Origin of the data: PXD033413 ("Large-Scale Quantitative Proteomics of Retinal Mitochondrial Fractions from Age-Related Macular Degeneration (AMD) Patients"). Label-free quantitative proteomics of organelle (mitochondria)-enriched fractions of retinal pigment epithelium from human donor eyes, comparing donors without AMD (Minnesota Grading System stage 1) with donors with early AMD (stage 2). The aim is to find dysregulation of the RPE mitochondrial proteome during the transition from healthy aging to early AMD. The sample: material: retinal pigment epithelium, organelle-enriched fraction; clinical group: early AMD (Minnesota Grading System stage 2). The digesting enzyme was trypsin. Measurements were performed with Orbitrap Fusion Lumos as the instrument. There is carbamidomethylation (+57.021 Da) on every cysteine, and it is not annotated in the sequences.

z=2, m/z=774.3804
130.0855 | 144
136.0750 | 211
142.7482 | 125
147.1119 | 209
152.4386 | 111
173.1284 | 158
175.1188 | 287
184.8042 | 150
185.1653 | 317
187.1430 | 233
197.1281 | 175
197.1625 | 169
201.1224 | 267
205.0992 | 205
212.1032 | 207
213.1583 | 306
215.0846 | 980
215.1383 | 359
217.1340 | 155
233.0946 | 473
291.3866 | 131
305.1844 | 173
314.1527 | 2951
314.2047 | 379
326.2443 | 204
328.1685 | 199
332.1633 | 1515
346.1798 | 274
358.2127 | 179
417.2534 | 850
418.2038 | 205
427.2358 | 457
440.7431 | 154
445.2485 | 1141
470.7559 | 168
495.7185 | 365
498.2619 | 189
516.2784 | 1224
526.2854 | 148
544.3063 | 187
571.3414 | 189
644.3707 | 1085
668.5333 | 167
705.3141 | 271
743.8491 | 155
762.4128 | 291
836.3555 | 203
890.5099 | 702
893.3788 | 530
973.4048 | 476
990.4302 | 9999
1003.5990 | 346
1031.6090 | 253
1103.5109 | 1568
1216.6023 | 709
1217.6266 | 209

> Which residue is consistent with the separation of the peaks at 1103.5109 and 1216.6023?
The step is 113.0914; leucine or isoleucine (L/I) has residue mass 113.0841 and matches it.

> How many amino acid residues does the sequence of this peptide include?
Number of residues: 14.

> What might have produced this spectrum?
{"MTVIIPGMSAENER": "high"}

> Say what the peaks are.
y9 (990.4302) | b3-H2O (314.1527) | y10 (1103.5109) | b3 (332.1633) | b4 (445.2485) | b2-H2O (215.0846) | a4 (417.2534) | y11 (1216.6023) | y8 (893.3788) | y9-NH3 (973.4048) | b2 (233.0946) | b4-H2O (427.2358) | int. TVI (314.2047) | y9 2+ (495.7185) | int. VI-CO (185.1653) | int. VI (213.1583) | y1 (175.1188) | y6 (705.3141) | int. TV (201.1224) | a2 (205.0992) | y3 (418.2038) | int. VII (326.2443) | y7 (836.3555) | int. TV-CO (173.1284)

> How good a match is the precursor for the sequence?
Theory gives m/z 774.3815; the error is then -1.4 ppm.

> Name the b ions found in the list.
b2, b3 and b4.